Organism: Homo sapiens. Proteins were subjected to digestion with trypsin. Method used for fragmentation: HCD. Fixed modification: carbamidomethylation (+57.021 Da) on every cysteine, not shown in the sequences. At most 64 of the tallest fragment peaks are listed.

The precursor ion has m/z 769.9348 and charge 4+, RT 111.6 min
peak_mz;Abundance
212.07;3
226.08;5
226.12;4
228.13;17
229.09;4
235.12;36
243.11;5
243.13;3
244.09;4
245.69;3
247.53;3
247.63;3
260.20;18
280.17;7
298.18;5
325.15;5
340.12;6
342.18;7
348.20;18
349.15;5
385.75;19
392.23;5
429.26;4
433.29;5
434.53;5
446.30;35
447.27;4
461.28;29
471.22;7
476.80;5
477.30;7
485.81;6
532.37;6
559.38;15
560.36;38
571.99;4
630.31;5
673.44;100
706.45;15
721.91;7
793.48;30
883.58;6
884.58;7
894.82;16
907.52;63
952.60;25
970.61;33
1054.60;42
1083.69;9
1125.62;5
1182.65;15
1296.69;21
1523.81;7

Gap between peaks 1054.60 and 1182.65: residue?
For a gap of 128.05, the match is glutamine (Q), with residue mass 128.06.

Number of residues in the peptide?
27 residues long.

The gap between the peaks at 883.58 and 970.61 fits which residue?
The gap is 87.03, which matches serine (S), residue mass 87.03.

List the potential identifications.
VLPHLIPLSIENNLNLNQFNSFISVIK
Conf.: firm
Alternatives: none in contention

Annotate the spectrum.
226.08 is EN-H2O internal, 228.13 is NL internal, 229.09 is NN internal, 235.12 is PH internal, 243.11 is NQ internal, 243.13 is IE internal, 244.09 is EN internal, 260.20 is y2+, 280.17 is PLS-H2O internal, 298.18 is PLS internal, 342.18 is NNL internal, 348.20 is LPH internal, 349.15 is FNS internal, 385.75 is b7++, 429.26 is b4-H2O+, 433.29 is b8-H2O++, 446.30 is y4+, 447.27 is b4+, 461.28 is LPHL internal, 471.22 is IENN internal, 476.80 is b9-H2O++, 485.81 is b9++, 559.38 is y5+, 560.36 is b5+, 673.44 is b6+, 706.45 is y6+, 793.48 is y7+, 883.58 is b8+, 884.58 is b8+ M+1, 907.52 is y8+, 952.60 is b9-H2O+, 970.61 is b9+, 1054.60 is y9+, 1083.69 is b10+, 1182.65 is y10+, 1296.69 is y11+, 1523.81 is y13+